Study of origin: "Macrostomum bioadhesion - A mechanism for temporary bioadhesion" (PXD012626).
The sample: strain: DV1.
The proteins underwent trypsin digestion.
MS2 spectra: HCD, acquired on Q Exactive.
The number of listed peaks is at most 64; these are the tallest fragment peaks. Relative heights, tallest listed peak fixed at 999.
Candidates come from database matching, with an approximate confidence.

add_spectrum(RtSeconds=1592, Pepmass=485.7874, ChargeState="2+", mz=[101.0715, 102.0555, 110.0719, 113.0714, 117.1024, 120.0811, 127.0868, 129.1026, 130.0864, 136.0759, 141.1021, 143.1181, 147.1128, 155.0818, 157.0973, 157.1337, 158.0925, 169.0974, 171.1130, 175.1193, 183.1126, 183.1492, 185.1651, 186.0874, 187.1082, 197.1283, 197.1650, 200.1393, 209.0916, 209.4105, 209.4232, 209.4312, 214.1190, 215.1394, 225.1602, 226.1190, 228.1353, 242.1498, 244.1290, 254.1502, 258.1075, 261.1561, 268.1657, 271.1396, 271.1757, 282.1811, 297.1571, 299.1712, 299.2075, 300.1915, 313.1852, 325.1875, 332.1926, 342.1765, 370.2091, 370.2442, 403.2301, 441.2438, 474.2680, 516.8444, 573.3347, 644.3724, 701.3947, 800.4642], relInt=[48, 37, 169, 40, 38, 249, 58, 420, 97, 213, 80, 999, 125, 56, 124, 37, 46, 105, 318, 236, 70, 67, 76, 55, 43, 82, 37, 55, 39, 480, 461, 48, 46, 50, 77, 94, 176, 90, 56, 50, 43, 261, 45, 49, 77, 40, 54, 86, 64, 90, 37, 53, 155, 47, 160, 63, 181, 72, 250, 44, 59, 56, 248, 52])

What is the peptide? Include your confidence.
GLVGAVAAANK (99%)

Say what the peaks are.
147.1128: y1, 261.1561: y2, 332.1926: y3, 403.2301: y4, 474.2680: y5, 573.3347: y6, 644.3724: y7, 701.3947: y8, 800.4642: y9, 171.1130: b2, 129.1026: y1-H2O, 130.0864: y1-NH3, 244.1290: y2-NH3, 143.1181: a2, 214.1190: int AAA, 228.1353: int VGA, 242.1498: int AVA, 299.1712: int GAVA, 313.1852: int AVAA

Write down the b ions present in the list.
b2.

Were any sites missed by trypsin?
None were missed.